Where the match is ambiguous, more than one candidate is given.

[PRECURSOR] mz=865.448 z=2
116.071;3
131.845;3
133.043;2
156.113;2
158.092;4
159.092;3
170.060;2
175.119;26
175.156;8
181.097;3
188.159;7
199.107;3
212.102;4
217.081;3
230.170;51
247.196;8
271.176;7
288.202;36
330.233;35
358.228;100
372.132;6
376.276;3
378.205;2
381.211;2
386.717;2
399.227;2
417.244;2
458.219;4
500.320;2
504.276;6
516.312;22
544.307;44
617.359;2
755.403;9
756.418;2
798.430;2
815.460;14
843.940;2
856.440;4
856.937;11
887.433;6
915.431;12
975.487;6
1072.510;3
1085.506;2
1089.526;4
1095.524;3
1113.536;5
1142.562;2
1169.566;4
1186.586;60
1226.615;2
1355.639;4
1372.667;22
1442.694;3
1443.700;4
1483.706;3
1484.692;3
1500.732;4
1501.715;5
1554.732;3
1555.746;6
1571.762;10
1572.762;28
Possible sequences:
- (tmt)-QWPNC(cam)PTISEIR (high, 99%)
Modified residues: a TMT 6/10/11-plex tag on the N-terminus and carbamidomethylation on C5
Bonds covered: 10 of 11
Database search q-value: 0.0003
Fragment annotation:
ion	m/z
b1	358.228
y10	1186.586
whole tag	230.170
b2	544.307
y2	288.202
a1	330.233
y1	175.119
a2	516.312
y11	1372.667
y7	815.460
b5	915.431
p-NH3 2+	856.937
b4	755.403
y2-NH3	271.176
y4	504.276
a5	887.433
y8	975.487
int(PNC(cam))	372.132
b7	1113.536
y9	1089.526
int(PN)	212.102
y1-NH3	158.092
b10 13C	1443.700
y11-NH3	1355.639
y10-NH3	1169.566
p-H2O 2+	856.440
imm(W)	159.092
b10	1442.694
int(SE)	217.081
int(PT)	199.107
b7-H2O	1095.524
y9-NH3	1072.510
int(PT-H2O)	181.097
y7-NH3	798.430
y5	617.359
imm(C(cam))	133.043
b8	1226.615
y3	417.244
y7-H2O 2+	399.227

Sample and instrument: Sampled organism(s): Gallus gallus. Conditions of this sample: strain: specific-pathogen-free chicken; material: bursa of Fabricius; fraction: 5. Proteolysis: trypsin. Fragmentation: HCD; instrument: Q Exactive Plus.